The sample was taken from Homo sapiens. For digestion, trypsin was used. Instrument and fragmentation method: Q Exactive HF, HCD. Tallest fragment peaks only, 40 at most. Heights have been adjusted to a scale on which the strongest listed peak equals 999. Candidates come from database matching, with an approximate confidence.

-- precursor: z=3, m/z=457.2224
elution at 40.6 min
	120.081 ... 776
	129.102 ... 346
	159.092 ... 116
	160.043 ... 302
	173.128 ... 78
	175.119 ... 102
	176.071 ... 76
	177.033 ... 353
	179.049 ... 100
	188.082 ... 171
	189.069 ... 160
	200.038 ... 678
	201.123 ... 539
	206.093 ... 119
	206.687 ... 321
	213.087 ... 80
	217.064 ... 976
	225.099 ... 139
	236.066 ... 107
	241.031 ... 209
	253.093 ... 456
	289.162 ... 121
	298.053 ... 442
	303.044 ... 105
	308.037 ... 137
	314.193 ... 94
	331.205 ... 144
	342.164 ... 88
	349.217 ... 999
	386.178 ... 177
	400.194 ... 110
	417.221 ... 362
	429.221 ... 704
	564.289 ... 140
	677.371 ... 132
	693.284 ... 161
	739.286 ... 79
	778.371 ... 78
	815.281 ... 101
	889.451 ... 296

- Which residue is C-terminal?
  It is arginine (R).

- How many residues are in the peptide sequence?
  The peptide is 11 residues long.

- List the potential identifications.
  DLDHPDLFQNR (confident, 99%)

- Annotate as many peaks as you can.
  imm(F) at 120.081, y1+ at 175.119, a2+ at 201.123, y2+ at 289.162, y3-NH3+ at 400.194, y3+ at 417.221, y4+ at 564.289, y5+ at 677.371, b6+ at 693.284, y7+ at 889.451

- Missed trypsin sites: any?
  None.